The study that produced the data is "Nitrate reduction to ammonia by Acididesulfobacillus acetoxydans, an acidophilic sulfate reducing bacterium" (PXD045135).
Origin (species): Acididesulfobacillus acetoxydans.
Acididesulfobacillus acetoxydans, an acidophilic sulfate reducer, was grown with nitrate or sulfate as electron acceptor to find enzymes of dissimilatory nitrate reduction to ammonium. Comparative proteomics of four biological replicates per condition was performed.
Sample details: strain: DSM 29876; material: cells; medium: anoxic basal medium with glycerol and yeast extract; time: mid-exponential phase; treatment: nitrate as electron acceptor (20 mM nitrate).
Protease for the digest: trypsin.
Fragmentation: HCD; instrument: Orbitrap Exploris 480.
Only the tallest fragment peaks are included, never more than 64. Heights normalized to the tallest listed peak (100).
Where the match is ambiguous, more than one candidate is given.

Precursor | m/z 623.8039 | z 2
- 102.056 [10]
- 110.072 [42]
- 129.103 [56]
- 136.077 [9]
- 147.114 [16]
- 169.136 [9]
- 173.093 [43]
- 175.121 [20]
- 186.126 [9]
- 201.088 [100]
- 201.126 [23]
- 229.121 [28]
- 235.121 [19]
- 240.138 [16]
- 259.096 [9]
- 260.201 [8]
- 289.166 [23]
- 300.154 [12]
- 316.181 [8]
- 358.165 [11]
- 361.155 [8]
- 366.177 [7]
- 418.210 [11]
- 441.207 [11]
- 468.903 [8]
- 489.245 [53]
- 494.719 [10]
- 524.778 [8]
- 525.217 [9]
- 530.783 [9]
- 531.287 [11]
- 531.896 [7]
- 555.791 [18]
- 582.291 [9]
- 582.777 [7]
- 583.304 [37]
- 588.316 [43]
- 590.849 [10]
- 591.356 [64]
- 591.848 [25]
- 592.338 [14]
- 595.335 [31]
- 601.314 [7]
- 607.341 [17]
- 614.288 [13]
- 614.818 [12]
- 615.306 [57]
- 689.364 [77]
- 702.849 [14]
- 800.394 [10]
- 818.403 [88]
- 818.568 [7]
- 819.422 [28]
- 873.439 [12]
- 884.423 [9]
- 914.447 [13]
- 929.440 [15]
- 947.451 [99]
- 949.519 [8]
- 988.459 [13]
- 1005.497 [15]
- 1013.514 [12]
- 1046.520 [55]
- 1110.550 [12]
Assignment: AEVEETVAENR
Posterior probability: 0.99
Elemental formula: C50H83N15O22; Calculated mass: 1245.5837 Da; Error: +7.6 ppm; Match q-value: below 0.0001; Source protein: Aminotransferase (DEACI_0361, A0A8S0XCI3); Position in protein: 286-296; Observed mass: 1245.593 Da; Residues the ladder does not order: A1-E2
Peak identities: 175.121 y1 +R | 289.166 y2 +N | 418.210 y3 +E | 489.245 y4 +A | 588.316 y5 +V | 689.364 y6 +T | 818.403 y7 +E | 947.451 y8 +E | 1046.520 y9 +V | 201.088 b2 +AE | 300.154 b3 +V | 800.394 y7-H2O | 929.440 y8-H2O | 173.093 a2 | 201.126 int TV | 229.121 int EV | 259.096 int EE | 358.165 int EVE | 102.056 immonium E